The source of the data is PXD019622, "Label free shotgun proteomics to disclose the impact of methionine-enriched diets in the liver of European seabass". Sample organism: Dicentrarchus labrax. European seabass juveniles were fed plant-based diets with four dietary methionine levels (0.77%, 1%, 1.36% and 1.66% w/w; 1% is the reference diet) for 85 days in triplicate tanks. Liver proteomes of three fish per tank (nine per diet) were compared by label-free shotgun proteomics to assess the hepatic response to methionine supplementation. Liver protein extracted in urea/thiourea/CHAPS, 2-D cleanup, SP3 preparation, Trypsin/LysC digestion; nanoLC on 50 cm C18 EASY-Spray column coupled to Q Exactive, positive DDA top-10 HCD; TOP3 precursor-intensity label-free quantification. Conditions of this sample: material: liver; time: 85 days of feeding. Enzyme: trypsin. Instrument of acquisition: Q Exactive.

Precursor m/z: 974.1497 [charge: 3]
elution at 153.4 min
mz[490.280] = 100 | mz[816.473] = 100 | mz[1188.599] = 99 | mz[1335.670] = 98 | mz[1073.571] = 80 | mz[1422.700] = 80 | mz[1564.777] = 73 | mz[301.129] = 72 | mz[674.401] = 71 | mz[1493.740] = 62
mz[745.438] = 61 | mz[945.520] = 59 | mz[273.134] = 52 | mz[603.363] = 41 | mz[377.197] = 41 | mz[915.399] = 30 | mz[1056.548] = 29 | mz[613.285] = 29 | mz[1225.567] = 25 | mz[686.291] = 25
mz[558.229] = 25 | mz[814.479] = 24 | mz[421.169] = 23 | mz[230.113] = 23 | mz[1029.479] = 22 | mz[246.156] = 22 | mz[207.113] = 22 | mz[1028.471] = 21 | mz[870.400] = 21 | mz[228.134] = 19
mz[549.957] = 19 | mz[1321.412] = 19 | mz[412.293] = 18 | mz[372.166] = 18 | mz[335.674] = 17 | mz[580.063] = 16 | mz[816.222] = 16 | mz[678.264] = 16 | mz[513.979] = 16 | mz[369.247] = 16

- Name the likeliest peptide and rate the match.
  NWADAQTQIQSIAASFDQEAAAILMAR
Certainty: secure

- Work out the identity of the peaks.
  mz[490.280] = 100 y4 | mz[816.473] = 100 y8 | mz[1188.599] = 99 y11 | mz[1335.670] = 98 y12 | mz[1073.571] = 80 y10 | mz[1422.700] = 80 y13 | mz[1564.777] = 73 y15 | mz[301.129] = 72 b2 | mz[674.401] = 71 y6 | mz[1493.740] = 62 y14
mz[745.438] = 61 y7 | mz[945.520] = 59 y9 | mz[273.134] = 52 a2 | mz[603.363] = 41 y5 | mz[377.197] = 41 y3 | mz[915.399] = 30 b8 | mz[1056.548] = 29 y10-NH3 | mz[613.285] = 29 n/a | mz[1225.567] = 25 b11-H2O | mz[686.291] = 25 b6
mz[558.229] = 25 b5 | mz[814.479] = 24 n/a | mz[421.169] = 23 internal-ASFD | mz[230.113] = 23 internal-QT | mz[1029.479] = 22 b9+i | mz[246.156] = 22 y2 | mz[207.113] = 22 n/a | mz[1028.471] = 21 b9 | mz[870.400] = 21 n/a | mz[228.134] = 19 n/a
mz[549.957] = 19 n/a | mz[1321.412] = 19 n/a | mz[412.293] = 18 n/a | mz[372.166] = 18 b3 | mz[335.674] = 17 n/a | mz[580.063] = 16 n/a | mz[816.222] = 16 n/a | mz[678.264] = 16 n/a | mz[513.979] = 16 n/a | mz[369.247] = 16 internal-AAIL

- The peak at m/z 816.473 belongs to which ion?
  The peak at m/z 816.473 is y8: the last 8 residues (AAAILMAR), charge 1+.